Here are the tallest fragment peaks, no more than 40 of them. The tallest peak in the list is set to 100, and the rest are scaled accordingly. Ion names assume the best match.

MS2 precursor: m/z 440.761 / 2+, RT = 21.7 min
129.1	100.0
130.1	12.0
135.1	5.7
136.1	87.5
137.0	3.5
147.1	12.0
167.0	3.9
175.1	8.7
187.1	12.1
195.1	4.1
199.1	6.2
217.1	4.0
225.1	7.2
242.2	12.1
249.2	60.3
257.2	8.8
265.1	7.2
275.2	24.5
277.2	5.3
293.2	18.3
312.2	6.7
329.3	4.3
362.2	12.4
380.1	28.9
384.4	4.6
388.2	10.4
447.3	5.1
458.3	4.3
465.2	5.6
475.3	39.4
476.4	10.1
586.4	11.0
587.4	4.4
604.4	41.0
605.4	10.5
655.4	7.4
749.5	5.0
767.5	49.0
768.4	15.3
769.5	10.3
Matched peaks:
  147.1 y1 +K
  275.2 y2 +K
  475.3 y4 +SL
  604.4 y5 +E
  767.5 y6 +Y
  384.4 y6(2+)
  277.2 b2 +IY
  129.1 y1-H2O
  257.2 y2-H2O
  458.3 y4-NH3
  586.4 y5-H2O
  749.5 y6-H2O
  249.2 a2
  465.2 a4
  388.2 b3-H2O or y3
  136.1 imm Y
  476.4 y4 13C
  605.4 y5 13C
  768.4 y6 13C
Shortlist:
  IYESLKK (confident)
Monoisotopic mass: 879.5066 Da | Intensity explained: 73% | Cleavages seen: 5 of 6

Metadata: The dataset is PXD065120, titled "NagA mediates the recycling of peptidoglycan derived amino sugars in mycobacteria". Species of origin: Mycolicibacterium smegmatis. Experimental condition: material: whole cells; medium: Middlebrook 7H9; time: mid-exponential phase (OD600 0.8); genotype: wild type. The peptides result from digestion with trypsin. Mass spectrometer: Orbitrap Fusion. MS2 resolution: low (0.5 m/z tolerance).